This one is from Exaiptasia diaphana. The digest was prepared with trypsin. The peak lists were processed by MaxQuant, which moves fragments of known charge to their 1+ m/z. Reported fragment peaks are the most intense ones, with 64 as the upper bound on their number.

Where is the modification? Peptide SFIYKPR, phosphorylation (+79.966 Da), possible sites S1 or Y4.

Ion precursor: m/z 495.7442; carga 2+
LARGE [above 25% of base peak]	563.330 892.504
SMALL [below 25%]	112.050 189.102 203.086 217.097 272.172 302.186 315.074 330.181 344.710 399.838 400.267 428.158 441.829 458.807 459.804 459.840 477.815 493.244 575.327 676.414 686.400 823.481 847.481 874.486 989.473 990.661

On the basis of y4 at 563.330, y5 at 676.414 and y6 at 823.481, the site that fits is S1, not Y4. So it is S1: S(ph)FIYKPR.

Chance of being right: 0.99
Peak labels:
b2-98	217.097
y2	272.172
b2	315.074
b3-98	330.181
y3	400.267
b3	428.158
b4-98	493.244
y4	563.330
y5	676.414
y6	823.481